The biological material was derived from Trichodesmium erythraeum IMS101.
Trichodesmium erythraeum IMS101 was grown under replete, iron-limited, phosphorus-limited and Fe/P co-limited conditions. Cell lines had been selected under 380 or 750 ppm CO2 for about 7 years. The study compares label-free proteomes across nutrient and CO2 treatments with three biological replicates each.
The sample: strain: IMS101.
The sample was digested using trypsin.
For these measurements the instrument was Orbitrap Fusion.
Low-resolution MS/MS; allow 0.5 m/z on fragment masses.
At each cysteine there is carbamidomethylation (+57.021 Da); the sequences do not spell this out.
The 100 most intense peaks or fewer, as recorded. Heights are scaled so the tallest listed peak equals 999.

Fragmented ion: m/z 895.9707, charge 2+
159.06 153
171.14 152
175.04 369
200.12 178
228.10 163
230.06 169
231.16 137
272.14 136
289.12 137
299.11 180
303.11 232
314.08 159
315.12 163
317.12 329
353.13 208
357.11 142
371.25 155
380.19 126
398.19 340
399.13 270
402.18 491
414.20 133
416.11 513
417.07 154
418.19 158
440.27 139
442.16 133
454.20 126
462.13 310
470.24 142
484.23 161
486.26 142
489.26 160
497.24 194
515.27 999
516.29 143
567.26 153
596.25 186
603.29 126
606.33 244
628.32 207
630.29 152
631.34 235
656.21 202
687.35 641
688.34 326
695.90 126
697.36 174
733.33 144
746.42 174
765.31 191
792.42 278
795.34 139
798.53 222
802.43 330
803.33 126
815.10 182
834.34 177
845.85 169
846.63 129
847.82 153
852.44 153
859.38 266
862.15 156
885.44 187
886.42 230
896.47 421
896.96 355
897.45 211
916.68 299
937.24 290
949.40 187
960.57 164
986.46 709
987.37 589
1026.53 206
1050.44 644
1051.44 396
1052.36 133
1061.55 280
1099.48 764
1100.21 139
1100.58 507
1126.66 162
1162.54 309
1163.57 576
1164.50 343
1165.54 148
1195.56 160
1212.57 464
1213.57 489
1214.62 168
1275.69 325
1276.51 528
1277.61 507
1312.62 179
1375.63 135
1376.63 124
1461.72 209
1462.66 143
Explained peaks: 159.06 a2, 175.04 y1, 303.11 y2, 317.12 a4, 398.19 b5-H2O, 402.18 y3, 416.11 b5, 417.07 b5 iso1, 497.24 b6-H2O or y4-H2O, 515.27 y4 or b6, 628.32 b7, 630.29 y5, 687.35 y6, 688.34 y6 iso1, 802.43 y7, 803.33 y7 iso1, 949.40 y8, 1050.44 y9, 1051.44 y9 iso1, 1163.57 y10, 1164.50 y10 iso1, 1276.51 y11 or b13, 1375.63 y12, 1376.63 y12 iso1
Top candidate: VSTGAVLLTM[Oxidation]DGDLVQR (almost certain, 99%)
PTMs: oxidation on M10 | Precursor error: +1.4 ppm | Bond coverage: 10 of 16 | Organism: Trichodesmium erythraeum | Precursor neutral mass: 1789.927 Da | Residues whose order the peaks leave open: V1-A5, V6-L7, D13-L14